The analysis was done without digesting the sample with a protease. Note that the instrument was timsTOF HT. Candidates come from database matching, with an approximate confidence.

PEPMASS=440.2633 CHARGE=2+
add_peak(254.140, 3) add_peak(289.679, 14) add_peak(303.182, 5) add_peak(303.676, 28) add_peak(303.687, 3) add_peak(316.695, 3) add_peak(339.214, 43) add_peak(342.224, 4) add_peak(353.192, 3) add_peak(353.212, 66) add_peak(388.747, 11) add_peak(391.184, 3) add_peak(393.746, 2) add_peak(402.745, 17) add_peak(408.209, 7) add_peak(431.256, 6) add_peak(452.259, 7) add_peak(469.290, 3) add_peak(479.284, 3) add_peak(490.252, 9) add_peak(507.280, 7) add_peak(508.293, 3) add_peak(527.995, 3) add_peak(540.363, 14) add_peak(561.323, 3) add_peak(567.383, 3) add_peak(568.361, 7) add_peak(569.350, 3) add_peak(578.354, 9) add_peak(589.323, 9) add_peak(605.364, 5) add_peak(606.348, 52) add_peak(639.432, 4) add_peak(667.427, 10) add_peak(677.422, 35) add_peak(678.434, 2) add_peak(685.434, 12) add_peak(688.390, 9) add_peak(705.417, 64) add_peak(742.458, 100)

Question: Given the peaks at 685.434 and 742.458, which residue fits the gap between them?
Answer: The peaks are 57.024 apart, matching glycine (G) with residue mass 57.021.

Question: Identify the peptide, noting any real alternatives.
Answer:
1) HGGRVVVVG, 99%

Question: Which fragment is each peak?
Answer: 685.43 -> y7; 742.46 -> y8 +G; 408.21 -> b4; 507.28 -> b5 +V; 254.14 -> b5++; 606.35 -> b6 +V; 303.68 -> b6++; 705.42 -> b7 +V; 353.21 -> b7++; 402.75 -> b8++ +V; 391.18 -> b4-NH3; 490.25 -> b5-NH3; 589.32 -> b6-NH3; 688.39 -> b7-NH3; 393.75 -> b8-H2O++; 479.28 -> a5; 578.35 -> a6; 677.42 -> a7; 431.26 -> precursor-H2O++

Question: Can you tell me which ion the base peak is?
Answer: m/z 742.458 is identified as y8, representing the last 8 residues (GGRVVVVG), charge 1+.